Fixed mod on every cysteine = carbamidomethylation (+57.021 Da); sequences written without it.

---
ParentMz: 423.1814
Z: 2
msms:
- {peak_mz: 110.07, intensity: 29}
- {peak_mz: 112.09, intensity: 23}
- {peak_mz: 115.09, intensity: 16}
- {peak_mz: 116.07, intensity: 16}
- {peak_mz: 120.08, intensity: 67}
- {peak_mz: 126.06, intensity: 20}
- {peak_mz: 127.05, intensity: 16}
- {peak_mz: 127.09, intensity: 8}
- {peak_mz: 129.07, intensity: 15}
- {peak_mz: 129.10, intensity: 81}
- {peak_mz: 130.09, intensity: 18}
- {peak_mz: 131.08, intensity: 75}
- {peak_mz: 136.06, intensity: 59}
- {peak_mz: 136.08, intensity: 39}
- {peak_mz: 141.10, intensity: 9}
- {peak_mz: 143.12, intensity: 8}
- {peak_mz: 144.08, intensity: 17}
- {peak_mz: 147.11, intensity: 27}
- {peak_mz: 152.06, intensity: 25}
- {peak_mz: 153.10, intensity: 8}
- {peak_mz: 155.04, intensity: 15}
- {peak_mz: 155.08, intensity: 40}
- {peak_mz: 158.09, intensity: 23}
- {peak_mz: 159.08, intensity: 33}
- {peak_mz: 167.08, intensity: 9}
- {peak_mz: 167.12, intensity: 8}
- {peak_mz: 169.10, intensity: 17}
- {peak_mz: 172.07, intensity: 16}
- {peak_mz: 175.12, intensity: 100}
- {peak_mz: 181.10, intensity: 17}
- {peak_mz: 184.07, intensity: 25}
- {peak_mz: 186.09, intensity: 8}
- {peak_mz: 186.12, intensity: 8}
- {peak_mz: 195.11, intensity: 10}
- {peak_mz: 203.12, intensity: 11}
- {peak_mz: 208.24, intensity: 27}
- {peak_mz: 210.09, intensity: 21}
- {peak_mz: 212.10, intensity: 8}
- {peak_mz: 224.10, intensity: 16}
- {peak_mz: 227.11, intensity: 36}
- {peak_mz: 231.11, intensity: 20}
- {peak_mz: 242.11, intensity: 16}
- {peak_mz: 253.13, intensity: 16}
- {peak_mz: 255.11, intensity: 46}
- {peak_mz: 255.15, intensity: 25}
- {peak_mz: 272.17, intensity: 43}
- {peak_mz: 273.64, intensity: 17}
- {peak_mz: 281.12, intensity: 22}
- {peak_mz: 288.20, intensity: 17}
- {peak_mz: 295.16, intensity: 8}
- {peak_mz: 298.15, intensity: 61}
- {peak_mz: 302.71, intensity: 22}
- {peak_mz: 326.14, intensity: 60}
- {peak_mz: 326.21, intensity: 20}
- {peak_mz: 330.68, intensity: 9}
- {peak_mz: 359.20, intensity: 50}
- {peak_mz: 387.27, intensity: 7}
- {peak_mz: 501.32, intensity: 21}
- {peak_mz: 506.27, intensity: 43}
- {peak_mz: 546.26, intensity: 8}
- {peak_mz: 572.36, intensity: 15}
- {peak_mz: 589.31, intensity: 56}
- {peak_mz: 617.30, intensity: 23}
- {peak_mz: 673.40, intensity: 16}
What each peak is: 175.12 y1; 131.08 a2; 120.08 Imm-F; 589.31 y5-H3PO4; 359.20 y3; 272.17 y2; 506.27 y4; 159.08 b2; 255.15 y2-NH3; 158.09 y1-NH3; 112.09 Imm-R-NH3; 242.11 b3-H3PO4; 330.68 y6-H3PO4++; 295.16 y5-H3PO4++
Best hit: SAT(ph)FSPR
Confidence: 0.99
Calculated monoisotopic mass: 844.3480 Da
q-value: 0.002
From protein: Protein BNI4 (NCU00064, Q7RX86)
Residues: 737-743
Species: Neurospora crassa
Neutral mass: 844.348 Da
Order not shown by the fragments: S1-A2

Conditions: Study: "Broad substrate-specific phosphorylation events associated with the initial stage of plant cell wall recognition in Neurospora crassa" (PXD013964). Sample organism: Neurospora crassa. enzyme=trypsin. These spectra were measured on Q Exactive.